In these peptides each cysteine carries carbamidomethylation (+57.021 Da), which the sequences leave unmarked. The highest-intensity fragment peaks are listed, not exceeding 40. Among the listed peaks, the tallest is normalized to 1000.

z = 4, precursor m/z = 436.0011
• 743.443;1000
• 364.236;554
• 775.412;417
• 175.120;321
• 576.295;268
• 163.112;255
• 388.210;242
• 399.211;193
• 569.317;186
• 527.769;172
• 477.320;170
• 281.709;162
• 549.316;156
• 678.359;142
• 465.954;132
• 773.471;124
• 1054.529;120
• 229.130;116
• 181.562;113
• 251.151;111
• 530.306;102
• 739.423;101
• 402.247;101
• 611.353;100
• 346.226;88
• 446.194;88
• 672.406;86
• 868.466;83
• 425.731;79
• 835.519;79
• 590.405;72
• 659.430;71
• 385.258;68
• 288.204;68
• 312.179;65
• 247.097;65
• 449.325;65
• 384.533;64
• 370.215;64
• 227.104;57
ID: LLHILPGEEK(+42.01)K(+42.01)SHR (probable)
Monoisotopic mass: 1739.9683 Da; Matched intensity: 43%; Bonds covered: 10 of 13; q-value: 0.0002; From protein: Multiple RNA-binding domain-containing protein 1 (MRD1, Q06106); Neutral mass: 1739.975 Da
Annotated peaks: 175.120 [y1]; 251.151 [internal LH]; 312.179 [y2]; 346.226 [b3-H2O]; 364.236 [b3]; 370.215 [y5(2+)]; 384.533 [y9(3+)]; 399.211 [y3]; 425.731 [y6-H2O(2+)]; 449.325 [a4]; 477.320 [b4]; 527.769 [y8(2+)]; 569.317 [y4]; 576.295 [y9(2+)]; 590.405 [b5]; 739.423 [y5]; 868.466 [y6]; 1054.529 [y8]

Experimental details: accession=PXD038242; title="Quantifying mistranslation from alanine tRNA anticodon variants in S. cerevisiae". The sample analysed here came from Saccharomyces cerevisiae. Recorded for this sample: material: cells; medium: medium lacking leucine and uracil. The proteins were cleaved with trypsin. Acquisition: HCD on Orbitrap Eclipse.